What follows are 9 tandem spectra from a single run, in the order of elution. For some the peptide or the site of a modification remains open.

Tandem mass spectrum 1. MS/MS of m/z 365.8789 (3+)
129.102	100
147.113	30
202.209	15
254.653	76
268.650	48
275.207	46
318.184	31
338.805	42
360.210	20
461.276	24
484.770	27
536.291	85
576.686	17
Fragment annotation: y1-H2O = 129.10, y1 = 147.11, b4++ = 268.65, y2 = 275.21, b5++ = 318.18, y4 = 461.28, b4 = 536.29
Best hit: LREHVADKK
ID confidence: probable
Monoisotopic mass: 1094.6196 Da

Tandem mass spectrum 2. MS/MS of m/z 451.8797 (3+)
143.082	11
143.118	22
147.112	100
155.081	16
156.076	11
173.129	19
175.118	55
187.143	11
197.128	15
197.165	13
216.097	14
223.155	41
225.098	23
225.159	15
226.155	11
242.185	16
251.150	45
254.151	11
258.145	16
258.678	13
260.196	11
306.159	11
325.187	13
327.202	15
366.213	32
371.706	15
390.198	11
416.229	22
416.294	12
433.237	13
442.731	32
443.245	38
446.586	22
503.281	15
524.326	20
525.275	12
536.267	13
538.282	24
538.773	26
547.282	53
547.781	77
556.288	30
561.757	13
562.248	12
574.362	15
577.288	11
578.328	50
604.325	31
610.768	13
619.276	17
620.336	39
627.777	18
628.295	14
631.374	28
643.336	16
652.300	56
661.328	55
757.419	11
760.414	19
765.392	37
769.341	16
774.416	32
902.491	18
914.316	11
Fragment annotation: none made
Best hit: no reliable match

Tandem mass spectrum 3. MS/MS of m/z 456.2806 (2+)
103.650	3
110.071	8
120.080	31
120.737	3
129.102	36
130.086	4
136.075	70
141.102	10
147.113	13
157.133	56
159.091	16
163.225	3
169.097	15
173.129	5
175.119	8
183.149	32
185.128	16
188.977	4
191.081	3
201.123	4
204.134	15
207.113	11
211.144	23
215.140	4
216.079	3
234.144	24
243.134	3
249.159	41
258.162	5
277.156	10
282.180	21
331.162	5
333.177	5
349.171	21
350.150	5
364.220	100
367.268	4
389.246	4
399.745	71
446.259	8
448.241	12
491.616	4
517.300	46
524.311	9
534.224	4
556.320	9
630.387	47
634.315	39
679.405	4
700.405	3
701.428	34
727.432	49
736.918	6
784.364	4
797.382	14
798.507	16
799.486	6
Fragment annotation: y1-H2O = 129.10, y1-NH3 = 130.09, y1 = 147.11, a2 = 157.13, b2 = 185.13, y2 = 204.13, b3 = 282.18, y3 = 333.18, y7++ = 364.22, y4 = 446.26, y5 = 517.30, y6 = 630.39, y7 = 727.43
Best hit: AIPLALEGK
ID confidence: probable
Monoisotopic mass: 910.5488 Da
Looks chimeric with: LYWVDSK, 2+, precursor 455.74. Ions: y2 = 234.14, b2 = 277.16, y3 = 349.17, y4 = 448.24, y5 = 634.32, y6 = 797.38

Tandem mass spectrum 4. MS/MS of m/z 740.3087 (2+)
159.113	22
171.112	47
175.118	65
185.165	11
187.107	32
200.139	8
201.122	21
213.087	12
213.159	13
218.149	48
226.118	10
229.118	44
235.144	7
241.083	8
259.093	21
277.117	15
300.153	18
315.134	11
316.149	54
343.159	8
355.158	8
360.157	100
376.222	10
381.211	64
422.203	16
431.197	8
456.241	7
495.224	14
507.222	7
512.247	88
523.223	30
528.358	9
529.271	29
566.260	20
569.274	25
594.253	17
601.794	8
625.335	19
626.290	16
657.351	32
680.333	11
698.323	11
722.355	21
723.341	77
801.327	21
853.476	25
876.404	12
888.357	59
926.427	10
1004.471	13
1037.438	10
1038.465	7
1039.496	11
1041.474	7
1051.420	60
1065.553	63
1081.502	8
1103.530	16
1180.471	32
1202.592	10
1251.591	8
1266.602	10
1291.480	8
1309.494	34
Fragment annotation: none made
Best hit: unknown

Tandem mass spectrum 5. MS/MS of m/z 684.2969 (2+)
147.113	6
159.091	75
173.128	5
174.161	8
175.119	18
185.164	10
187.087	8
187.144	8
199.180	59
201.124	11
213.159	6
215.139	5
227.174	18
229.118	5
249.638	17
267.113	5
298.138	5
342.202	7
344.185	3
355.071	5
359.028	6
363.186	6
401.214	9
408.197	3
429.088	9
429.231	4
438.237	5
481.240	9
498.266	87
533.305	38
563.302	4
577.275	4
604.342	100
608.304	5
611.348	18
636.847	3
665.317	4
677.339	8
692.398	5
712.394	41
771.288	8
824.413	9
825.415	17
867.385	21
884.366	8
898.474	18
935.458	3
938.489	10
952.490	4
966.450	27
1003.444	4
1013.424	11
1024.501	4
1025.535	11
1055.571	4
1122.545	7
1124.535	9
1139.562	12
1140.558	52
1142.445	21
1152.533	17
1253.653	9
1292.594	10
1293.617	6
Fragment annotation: none made
Best hit: no peptide assigned
Several fragments fit a peptide of similar m/z: LVEEHGSDVWWTLPPER, 3+, precursor 684.00. Ions: y1 = 175.12, b2 = 213.16, b3 = 342.20, y3 = 401.21, y4 = 498.27, b5 = 608.30, y5 = 611.35, y6 = 712.39, b8 = 867.39, y7 = 898.47, b9 = 966.45, b10 = 1152.53

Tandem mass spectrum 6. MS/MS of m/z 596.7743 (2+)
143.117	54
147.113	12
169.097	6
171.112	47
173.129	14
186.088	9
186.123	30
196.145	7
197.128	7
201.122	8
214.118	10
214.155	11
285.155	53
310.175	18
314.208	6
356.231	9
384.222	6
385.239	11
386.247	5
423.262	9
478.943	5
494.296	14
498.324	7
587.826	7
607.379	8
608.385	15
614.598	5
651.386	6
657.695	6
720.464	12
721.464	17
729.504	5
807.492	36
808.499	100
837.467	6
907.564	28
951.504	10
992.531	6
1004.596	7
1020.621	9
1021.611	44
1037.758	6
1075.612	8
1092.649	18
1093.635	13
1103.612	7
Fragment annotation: none made
Best hit: no peptide assigned
Several fragments fit a peptide of similar m/z: VANVSLLALYK, 2+, precursor 595.86. Ions: y1 = 147.11, b2 = 171.11, b3 = 285.16, y2 = 310.18, b4 = 384.22, y3 = 423.26, y4 = 494.30, y5 = 607.38, y6 = 720.46, y7 = 807.49

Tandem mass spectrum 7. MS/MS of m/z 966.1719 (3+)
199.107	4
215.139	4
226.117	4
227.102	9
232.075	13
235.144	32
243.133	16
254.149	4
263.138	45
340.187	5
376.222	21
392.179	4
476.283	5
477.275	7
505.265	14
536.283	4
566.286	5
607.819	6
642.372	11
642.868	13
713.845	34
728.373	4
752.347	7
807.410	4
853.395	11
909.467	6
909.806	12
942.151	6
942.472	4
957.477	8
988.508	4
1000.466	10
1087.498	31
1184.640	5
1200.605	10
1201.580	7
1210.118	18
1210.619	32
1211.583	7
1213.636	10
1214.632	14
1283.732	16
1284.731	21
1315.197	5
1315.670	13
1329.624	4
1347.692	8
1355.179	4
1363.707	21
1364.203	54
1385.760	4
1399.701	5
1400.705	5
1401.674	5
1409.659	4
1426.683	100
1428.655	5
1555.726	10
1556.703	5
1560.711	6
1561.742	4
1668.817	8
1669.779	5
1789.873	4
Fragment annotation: none made
Best hit: no reliable match
Several fragments fit a peptide of similar m/z: YVLEPEISFTADNSFAK, 2+, precursor 965.97. Ions: b2 = 263.14, b3 = 376.22, b4 = 505.27, y10 = 1087.50, y12 = 1329.62, y13 = 1426.68, y14 = 1555.73, y15 = 1668.82

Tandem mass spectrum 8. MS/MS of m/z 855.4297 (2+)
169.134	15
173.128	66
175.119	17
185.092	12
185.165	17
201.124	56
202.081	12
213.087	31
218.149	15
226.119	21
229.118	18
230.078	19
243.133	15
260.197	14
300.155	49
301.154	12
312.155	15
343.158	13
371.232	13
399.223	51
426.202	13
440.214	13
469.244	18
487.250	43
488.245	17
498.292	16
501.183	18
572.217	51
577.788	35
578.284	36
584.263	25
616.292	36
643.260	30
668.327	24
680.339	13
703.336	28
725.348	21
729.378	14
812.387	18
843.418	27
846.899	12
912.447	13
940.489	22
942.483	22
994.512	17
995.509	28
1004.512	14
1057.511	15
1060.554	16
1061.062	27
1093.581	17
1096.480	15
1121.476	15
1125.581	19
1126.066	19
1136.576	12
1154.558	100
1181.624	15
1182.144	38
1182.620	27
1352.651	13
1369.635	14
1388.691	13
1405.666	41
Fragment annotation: none made
Best hit: not identified
Several fragments fit a peptide of similar m/z: ADIVVSGPQVDIDVPDVNIEGPDAK, 3+, precursor 854.77. Ions: y2 = 218.15, b3 = 300.16, b4 = 399.22, y5 = 487.25, b5 = 498.29, y6 = 616.29, y7 = 729.38, y8 = 843.42, y9 = 942.48, y10 = 1057.51

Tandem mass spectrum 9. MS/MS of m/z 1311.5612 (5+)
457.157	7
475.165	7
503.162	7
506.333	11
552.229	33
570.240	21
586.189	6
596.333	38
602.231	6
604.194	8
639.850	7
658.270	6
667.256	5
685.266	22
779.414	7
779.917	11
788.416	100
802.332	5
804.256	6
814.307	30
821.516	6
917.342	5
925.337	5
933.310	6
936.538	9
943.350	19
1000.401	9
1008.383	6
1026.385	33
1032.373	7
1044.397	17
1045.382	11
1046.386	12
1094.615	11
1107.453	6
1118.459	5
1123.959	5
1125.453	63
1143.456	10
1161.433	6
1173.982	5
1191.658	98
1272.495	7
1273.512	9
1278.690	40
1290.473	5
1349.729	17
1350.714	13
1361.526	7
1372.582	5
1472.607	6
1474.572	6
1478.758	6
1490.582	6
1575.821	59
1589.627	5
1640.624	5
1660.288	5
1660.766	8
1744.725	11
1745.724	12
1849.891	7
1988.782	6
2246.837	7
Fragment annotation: none made
Best hit: unidentified

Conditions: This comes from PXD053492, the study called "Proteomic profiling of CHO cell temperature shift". The sample was obtained from Cricetulus griseus. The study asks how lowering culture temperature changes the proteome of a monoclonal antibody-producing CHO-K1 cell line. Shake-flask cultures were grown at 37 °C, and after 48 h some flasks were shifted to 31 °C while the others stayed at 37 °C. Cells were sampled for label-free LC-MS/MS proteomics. Experimental condition: strain: CHO-K1 (monoclonal antibody producing); material: cells; medium: SFM-II; treatment: temperature shift to 31 °C. The proteins underwent trypsin digestion. The spectra come from Orbitrap Eclipse, and fragmentation was by HCD.